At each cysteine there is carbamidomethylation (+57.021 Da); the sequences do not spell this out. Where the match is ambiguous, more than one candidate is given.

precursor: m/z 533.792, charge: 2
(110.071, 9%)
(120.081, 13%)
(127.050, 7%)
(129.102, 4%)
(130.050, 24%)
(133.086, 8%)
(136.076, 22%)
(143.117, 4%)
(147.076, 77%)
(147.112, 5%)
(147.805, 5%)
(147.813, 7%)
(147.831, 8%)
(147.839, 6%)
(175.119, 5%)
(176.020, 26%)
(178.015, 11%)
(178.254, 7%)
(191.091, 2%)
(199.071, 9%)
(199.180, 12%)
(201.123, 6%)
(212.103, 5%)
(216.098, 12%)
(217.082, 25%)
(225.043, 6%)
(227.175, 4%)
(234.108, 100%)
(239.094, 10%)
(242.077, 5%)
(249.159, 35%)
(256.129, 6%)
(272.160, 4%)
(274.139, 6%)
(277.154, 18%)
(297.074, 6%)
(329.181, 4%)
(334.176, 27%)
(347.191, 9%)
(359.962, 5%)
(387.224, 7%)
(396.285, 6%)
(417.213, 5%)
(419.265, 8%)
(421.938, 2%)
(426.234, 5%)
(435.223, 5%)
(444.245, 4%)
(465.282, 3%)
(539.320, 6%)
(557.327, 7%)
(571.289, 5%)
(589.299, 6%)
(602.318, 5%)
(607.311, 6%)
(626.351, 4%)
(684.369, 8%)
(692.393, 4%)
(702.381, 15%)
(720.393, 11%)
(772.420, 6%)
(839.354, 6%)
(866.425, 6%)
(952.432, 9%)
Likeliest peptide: LYGITTALSQ
Confidence: 0.95
Molecular formula: C48H79N11O16; Bonds covered: 5 of 9; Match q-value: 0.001; From protein: Nidogen-1 (NID1, P14543); Location: 1195-1204; Species: Homo sapiens; Precursor neutral mass: 1065.569 Da; Cleavage: one end was not made by the enzyme
Fragment assignments:
y1-NH3	130.050
Imm-Y	136.076
y1	147.076
internal LS	201.123
y2-H2O	216.098
y2-NH3	217.082
y2	234.108
a2	249.159
internal TTA-H2O	256.129
internal GIT	272.160
internal TTA	274.139
b2	277.154
y3-H2O	329.181
b3	334.176
y3	347.191
internal ITTA	387.224
internal YGIT	435.223
y6-H2O	602.318
a7	692.393
b7-H2O	702.381
b7	720.393
y8-H2O	772.420

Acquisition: The sample material stems from Homo sapiens. Digestion: trypsin. For these measurements the instrument was Orbitrap Fusion Lumos.